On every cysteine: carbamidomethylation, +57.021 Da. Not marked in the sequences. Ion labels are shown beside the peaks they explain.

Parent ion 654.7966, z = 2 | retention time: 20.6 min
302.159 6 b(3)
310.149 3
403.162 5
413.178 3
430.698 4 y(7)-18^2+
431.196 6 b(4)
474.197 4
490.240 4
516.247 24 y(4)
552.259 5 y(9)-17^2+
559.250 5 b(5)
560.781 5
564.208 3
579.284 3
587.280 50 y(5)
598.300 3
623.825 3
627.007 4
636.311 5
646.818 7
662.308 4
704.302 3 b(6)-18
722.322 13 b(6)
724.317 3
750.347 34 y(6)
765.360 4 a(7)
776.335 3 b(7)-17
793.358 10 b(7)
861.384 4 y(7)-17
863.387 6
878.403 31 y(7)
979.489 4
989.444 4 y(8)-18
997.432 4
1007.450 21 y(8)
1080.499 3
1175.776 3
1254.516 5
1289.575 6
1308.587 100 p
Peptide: MGLEQYAPEDR (prob. 99%)
Modifications: none
Elemental formula: C55H85N15O20S
Calculated monoisotopic mass: 1307.5816 Da
Mass error: -2.3 ppm
Bonds covered: 5 of 10
Order taken from the database: M1-L3, P8-R11

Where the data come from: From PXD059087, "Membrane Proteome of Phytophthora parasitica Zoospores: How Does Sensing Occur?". Organism(s): Phytophthora nicotianae. Conditions of this sample: material: zoospore cell body membrane fraction; time: zoospore stage; medium: V8 liquid medium, then 2% water agar for 7 days, zoospores released in water; extract: membrane-enriched (Mem-PER), SDS-PAGE gel band in-gel tryptic digest. Enzyme used for proteolysis: trypsin. Measurements were performed with timsTOF Pro as the instrument.